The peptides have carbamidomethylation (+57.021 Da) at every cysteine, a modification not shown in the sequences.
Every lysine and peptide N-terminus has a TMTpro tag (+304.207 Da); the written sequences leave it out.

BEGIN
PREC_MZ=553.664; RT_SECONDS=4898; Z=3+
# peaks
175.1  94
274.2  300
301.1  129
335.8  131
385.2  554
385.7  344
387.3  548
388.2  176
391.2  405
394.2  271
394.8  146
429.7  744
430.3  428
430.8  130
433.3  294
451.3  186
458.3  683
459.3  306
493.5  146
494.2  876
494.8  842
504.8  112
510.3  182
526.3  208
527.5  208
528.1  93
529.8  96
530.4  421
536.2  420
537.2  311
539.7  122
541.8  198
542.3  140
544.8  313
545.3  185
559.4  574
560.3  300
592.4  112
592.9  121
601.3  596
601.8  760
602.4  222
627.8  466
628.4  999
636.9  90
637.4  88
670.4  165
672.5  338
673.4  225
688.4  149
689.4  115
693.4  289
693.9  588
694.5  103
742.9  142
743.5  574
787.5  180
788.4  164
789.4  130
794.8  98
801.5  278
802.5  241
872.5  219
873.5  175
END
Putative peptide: QPASVAELTAIVR
Estimated confidence: 0.99
Calculated mass: 1657.9688 Da
Intensity explained: 40%
Bond coverage: 12 of 12
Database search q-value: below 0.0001
Protein's organism: Streptomyces formicae
Observed mass: 1657.970 Da
Residues the ladder does not order: none
Ions assigned:
ion	m/z
y1	175.1
y2	274.2
y3	387.3
y4	458.3
y5	559.4
y6	672.5
y7	801.5
y8	872.5
y10²⁺	529.8
b1	433.3
b2	530.4
b4	688.4
b5	787.5
b6²⁺	429.7
b7²⁺	494.2
b9²⁺	601.8
b10²⁺	636.9
b11²⁺	693.4
b12²⁺	742.9
b4-H2O	670.4
b8-H2O²⁺	541.8
b9-H2O²⁺	592.4
y3+i	388.2

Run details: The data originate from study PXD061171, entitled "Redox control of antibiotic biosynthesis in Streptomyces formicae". The origin of the sample is Streptomyces formicae. Conditions of this sample: material: whole-cell biomass; medium: SFM agar; time: 5 days growth. Proteins were digested with trypsin. MS instrument: Orbitrap Eclipse | fragmentation: CID. Fragment masses are of low resolution, good to about 0.5 m/z.